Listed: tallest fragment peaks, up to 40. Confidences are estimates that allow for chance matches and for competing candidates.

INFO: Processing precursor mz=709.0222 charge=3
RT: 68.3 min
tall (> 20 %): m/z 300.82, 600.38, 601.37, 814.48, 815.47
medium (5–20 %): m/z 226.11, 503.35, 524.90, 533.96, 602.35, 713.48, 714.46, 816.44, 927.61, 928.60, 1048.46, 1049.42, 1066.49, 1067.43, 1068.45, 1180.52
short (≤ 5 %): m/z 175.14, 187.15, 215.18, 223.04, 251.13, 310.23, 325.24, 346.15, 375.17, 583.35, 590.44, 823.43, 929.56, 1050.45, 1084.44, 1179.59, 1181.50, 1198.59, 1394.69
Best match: YSIEN[+0.9840]TDSSSLLTIPQVTR
Probability correct: 0.40
Lower-ranked matches: YSIENTDSSSLLTIPQVTR picked at isotope +1 (confidence 0.20); none of these (confidence 0.40)
The extra dalton could be deamidation or an isotope peak.
Observed mass: 2124.045 Da
Ions assigned for the leading candidate: {"y1": 175.14, "y3": 375.17, "y4": 503.35, "y5": 600.38, "y5++": 300.82, "y6": 713.48, "y7": 814.48, "y8": 927.61, "b2": 251.13, "b11": 1198.59, "y5-NH3": 583.35, "b3-H2O": 346.15, "b10-H2O": 1067.43, "b11-H2O": 1180.52, "b13-H2O": 1394.69, "a2": 223.04, "y5 M+1": 601.37, "y6 M+1": 714.46}

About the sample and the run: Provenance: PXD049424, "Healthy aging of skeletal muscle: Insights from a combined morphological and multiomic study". Source species: Homo sapiens. Protease used: trypsin. Instrument: Orbitrap Fusion Lumos; fragmentation: HCD. Fragment masses are of low resolution, good to about 0.5 m/z.